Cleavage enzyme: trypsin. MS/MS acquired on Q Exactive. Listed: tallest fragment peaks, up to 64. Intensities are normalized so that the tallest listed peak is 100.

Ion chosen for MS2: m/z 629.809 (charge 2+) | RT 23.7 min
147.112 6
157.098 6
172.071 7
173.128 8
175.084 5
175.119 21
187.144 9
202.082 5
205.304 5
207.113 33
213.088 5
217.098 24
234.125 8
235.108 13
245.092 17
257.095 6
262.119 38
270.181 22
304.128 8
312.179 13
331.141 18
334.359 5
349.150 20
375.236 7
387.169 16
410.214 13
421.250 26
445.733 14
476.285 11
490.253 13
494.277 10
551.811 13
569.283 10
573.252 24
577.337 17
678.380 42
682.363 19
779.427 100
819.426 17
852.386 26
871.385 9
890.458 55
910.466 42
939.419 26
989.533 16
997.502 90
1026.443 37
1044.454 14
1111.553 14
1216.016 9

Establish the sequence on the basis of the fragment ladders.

For precursor m/z 629.809 and charge 2+: neutral mass 1257.603 Da.

y ladder as read from the C-terminus, with water plus a proton (19.018) as the base:
y1 175.119: +156.101 = R
y3 375.236: +200.117 = possibly L/I + S, or T + V (order not shown)
y4 476.285: +101.049 = T
y5 577.337: +101.052 = T
y6 678.380: +101.043 = T
y7 779.427: +101.047 = T
y8 910.466: +131.039 = M
y9 997.502: +87.036 = S
y10 1111.553: +114.051 = N
Delta (MH+ - last y): 147.06 = F

b ions, from the N-terminus, starting at a proton (1.007):
b2 262.119: +261.112 = possibly F + N (order not shown)
b3 349.150: +87.031 = S

Sequence with mass gaps: FNSMTTTT{200.117}R.

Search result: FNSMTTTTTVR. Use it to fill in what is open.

200.117 = TV (calculated 200.116)
The peptide's calculated mass is 1257.602 Da.

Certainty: 0.99
Peak labels: y1+ (175.119) | y3+ (375.236) | y4+ (476.285) | y5+ (577.337) | y6+ (678.380) | y7+ (779.427) | y8+ (910.466) | y9+ (997.502) | y10+ (1111.553) | b2+ (262.119) | b3+ (349.150) | y9-H2O++ (490.253) | b2-NH3+ (245.092) | b3-H2O+ (331.141) | a2+ (234.125) | int(NS) (202.082)